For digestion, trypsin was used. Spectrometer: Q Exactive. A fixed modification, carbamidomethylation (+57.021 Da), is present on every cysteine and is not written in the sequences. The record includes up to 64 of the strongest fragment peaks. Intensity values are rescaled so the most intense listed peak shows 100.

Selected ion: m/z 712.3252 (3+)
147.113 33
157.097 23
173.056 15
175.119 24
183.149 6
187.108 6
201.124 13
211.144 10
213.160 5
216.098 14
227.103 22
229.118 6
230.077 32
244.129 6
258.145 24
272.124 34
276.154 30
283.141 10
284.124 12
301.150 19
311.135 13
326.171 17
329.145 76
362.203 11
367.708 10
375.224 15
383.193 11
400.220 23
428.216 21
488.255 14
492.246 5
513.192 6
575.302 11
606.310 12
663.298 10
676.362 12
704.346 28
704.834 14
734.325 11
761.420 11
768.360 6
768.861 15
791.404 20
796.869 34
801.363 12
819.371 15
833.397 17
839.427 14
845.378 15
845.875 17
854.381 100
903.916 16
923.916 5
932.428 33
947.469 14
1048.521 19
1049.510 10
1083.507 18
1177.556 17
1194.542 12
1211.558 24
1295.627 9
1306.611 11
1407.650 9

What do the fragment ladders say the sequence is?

With a charge of 3+, the precursor at m/z 712.3252 amounts to 2133.954 Da as a neutral molecule.

The y ladder begins at 19.018 (water plus a proton) and is read from the C-terminus:
y1 147.113: +128.095 = K
y2 276.154: +129.041 = E
y3 375.224: +99.070 = V
y5 575.302: +200.078 = possibly A + E (order not shown)
y6 704.346: +129.044 = E
y7 819.371: +115.025 = D
y8 947.469: +128.098 = K
y9 1048.521: +101.052 = T
y10 1177.556: +129.035 = E
y11 1306.611: +129.055 = E
y12 1407.650: +101.039 = T
The gap from the last y ion to the whole peptide (MH+) is 727.31, which corresponds to a gap of unknown composition

With a proton (1.007) as the starting point, the b ladder from the N-terminus reads:
b2 173.056: +172.049 = possibly D + G (order not shown)
b3 272.124: +99.068 = V
b4 329.145: +57.021 = G
b5 428.216: +99.071 = V

Between the cleavages of b 428.216 and y 1407.650, by the precursor mass: 300.10 = possibly H + Y, or N + W (order not shown)

What the steps support is [gap 172.049]VGV[gap 300.10]TEETKDE[gap 200.078]VEK; they leave the rest open.

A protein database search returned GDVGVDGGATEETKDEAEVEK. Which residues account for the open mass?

172.049 = GD (calculated 172.048)
300.10 = DGGA (calculated 300.107)
200.078 = AE (calculated 200.080)
Its calculated mass is 2133.955 Da, and the precursor gives 2133.954.

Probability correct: 99%
Annotated peaks:
m/z 147.113: y1+
m/z 276.154: y2+
m/z 375.224: y3+
m/z 575.302: y5+
m/z 704.346: y6+
m/z 819.371: y7+
m/z 947.469: y8+
m/z 1048.521: y9+
m/z 1177.556: y10+
m/z 1306.611: y11+
m/z 1407.650: y12+
m/z 768.360: y14++
m/z 796.869: y15++
m/z 854.381: y16++
m/z 903.916: y17++
m/z 932.428: y18++
m/z 173.056: b2+
m/z 272.124: b3+
m/z 329.145: b4+
m/z 428.216: b5+
m/z 258.145: y2-H2O+
m/z 801.363: y7-H2O+
m/z 845.378: y16-H2O++
m/z 845.875: y16-NH3++
m/z 923.916: y18-NH3++
m/z 311.135: b4-H2O+
m/z 244.129: a3+
m/z 301.150: a4+
m/z 400.220: a5+
m/z 157.097: internal-VG
m/z 201.124: internal-EV-CO
m/z 229.118: internal-EV
m/z 230.077: internal-DGG